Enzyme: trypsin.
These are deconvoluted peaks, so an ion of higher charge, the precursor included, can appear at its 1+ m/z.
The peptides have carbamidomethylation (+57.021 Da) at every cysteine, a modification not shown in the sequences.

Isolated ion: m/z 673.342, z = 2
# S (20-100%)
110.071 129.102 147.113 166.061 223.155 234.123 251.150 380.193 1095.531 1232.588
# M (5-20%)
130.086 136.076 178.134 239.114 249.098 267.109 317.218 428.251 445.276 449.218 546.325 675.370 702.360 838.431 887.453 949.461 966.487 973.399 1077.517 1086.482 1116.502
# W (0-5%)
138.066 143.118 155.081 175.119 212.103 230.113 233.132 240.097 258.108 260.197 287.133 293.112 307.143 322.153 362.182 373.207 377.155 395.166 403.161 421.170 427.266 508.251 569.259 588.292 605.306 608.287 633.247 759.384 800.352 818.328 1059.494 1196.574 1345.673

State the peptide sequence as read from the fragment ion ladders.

The precursor appears at m/z 673.342 with charge 2+; its neutral mass is 1344.669 Da.

The y ladder begins at 19.018 (water plus a proton) and is read from the C-terminus:
y1 147.113: +128.095 = K
y2 260.197: +113.084 = L/I
y3 317.218: +57.021 = G
y4 445.276: +128.058 = Q
y5 546.325: +101.049 = T
y6 675.370: +129.045 = E
y7 838.431: +163.061 = Y
y8 966.487: +128.056 = Q
y9 1095.531: +129.044 = E
y10 1232.588: +137.057 = H
What remains between the final y ion and the whole peptide (MH+)? 113.09 = L/I

Starting from a proton (1.007), the b series reads from the N-terminus:
b2 251.150: +250.143 = a gap that could be H + L/I
b3 380.193: +129.043 = E
b4 508.251: +128.058 = Q
b6 800.352: +292.101 = a gap that could be E + Y
b? 1086.482: +286.130 = a stretch that the mass alone does not identify
Mass difference, last b ion to MH+ minus H2O: 241.18 = a gap that could be K + L/I

matched_peptide = LHEQYETQGIK; calculated_mass = 1344.667 Da. The masses do not tell L from I, so that choice is not read from the ladders.

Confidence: confident
Explained peaks:
- 110.071: imm. H
- 129.102: y1-H2O
- 130.086: y1-NH3
- 136.076: imm. Y
- 147.113: y1
- 212.103: internal-TQ-H2O
- 223.155: a2
- 230.113: internal-TQ
- 239.114: internal-HE-CO
- 240.097: internal-EQ-H2O
- 249.098: internal-HE-H2O
- 251.150: b2
- 258.108: internal-EQ
- 260.197: y2
- 267.109: internal-HE
- 287.133: internal-TQG
- 293.112: internal-YE
- 317.218: y3
- 362.182: b3-H2O
- 377.155: internal-HEQ-H2O
- 380.193: b3
- 395.166: internal-HEQ
- 403.161: internal-EQY-H2O
- 421.170: internal-EQY
- 427.266: y4-H2O
- 428.251: y4-NH3
- 445.276: y4
- 508.251: b4
- 546.325: y5
- 608.287: y10-NH3++
- 675.370: y6
- 800.352: b6
- 838.431: y7
- 949.461: y8-NH3
- 966.487: y8
- 1077.517: y9-H2O
- 1086.482: b9
- 1095.531: y9
- 1232.588: y10
- 1345.673: p